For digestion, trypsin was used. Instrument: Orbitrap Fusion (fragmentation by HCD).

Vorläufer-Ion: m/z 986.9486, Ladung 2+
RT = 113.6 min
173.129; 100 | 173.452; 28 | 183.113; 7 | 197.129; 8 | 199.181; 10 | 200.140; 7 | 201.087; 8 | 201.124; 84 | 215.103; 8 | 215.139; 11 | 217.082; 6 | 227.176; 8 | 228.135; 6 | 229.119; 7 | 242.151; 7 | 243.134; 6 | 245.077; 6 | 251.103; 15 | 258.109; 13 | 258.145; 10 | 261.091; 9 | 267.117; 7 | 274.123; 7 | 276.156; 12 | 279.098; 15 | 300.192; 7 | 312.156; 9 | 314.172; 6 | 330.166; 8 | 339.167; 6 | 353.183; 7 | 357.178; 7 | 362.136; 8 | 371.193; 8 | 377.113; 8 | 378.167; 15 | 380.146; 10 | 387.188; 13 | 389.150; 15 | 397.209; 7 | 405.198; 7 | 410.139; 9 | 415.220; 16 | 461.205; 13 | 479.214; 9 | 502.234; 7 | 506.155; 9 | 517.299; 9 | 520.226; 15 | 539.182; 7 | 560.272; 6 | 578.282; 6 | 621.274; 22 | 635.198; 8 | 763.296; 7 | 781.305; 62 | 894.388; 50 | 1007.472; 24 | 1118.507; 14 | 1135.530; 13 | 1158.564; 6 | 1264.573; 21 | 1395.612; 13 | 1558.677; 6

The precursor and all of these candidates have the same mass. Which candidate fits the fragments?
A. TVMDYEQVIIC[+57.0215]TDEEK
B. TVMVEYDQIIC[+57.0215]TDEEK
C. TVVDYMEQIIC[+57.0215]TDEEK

The answer is TVVDYMEQIIC[+57.0215]TDEEK, option C.

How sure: 0.99
Identified fragments:
276.156,y2
405.198,y3
520.226,y4
621.274,y5
781.305,y6
894.388,y7
1007.472,y8
1135.530,y9
1264.573,y10
1395.612,y11
1558.677,y12
201.124,b2
300.192,b3
415.220,b4
578.282,b5
258.145,y2-H2O
387.188,y3-H2O
763.296,y6-H2O
1118.507,y9-NH3
183.113,b2-H2O
397.209,b4-H2O
560.272,b5-H2O
173.129,a2
199.181,int. II-CO
215.103,int. VD
217.082,int. TD
227.176,int. II
242.151,int. QI
245.077,int. DE
251.103,int. DY-CO
258.109,int. EQ
261.091,int. ME
274.123,int. IC[+57.0215]
279.098,int. DY
314.172,int. VVD
353.183,int. EQI-H2O
371.193,int. EQI
377.113,int. C[+57.0215]TD
378.167,int. VDY
389.150,int. MEQ
410.139,int. DYM
502.234,int. MEQI
506.155,int. C[+57.0215]TDE
539.182,int. DYME